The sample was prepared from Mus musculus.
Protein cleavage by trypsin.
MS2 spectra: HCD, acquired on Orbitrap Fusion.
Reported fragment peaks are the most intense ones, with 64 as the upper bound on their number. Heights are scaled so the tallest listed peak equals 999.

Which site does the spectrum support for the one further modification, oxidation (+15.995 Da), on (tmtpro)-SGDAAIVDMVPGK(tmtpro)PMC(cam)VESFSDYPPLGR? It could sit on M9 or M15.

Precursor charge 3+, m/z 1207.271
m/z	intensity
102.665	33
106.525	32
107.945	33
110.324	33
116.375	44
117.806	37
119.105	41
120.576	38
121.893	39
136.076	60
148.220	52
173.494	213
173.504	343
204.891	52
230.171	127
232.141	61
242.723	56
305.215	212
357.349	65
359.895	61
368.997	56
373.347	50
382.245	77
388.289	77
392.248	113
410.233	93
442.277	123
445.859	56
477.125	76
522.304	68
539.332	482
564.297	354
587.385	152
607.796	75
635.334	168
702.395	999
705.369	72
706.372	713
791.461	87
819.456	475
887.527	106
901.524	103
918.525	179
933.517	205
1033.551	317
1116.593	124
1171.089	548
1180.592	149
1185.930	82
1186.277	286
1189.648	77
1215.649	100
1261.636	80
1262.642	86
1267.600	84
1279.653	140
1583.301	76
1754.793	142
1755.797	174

The site is M9, and the peptide is written (tmtpro)-SGDAAIVDM(ox)VPGK(tmtpro)PMC(cam)VESFSDYPPLGR. Take b13^2+ at 933.517, y18^2+ at 1171.089 and b9 at 1180.592: this evidence fits M9 and not M15.

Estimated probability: 99%
Peak identities: 702.40 [y6] | 706.37 [b5] | 1171.09 [y18^2+] | 539.33 [y5] | 819.46 [b6] | 564.30 [b3] | 1033.55 [b8] | 305.22 [intact tag] | 933.52 [b13^2+] | 918.53 [b7] | 1755.80 [y15 M+1] | 635.33 [b4] | 587.39 [internal PGK(tmtpro)] | 1180.59 [b9] | 1754.79 [y15] | 1279.65 [b10] | 1116.59 [b9-CH4SO] | 442.28 [y4] | 392.25 [b1] | 791.46 [a6] | 1262.64 [b10-H2O M+1] | 1267.60 [y11] | 1261.64 [b10-H2O] | 522.30 [y5-NH3] | 232.14 [y2] | 136.08 [immonium Y]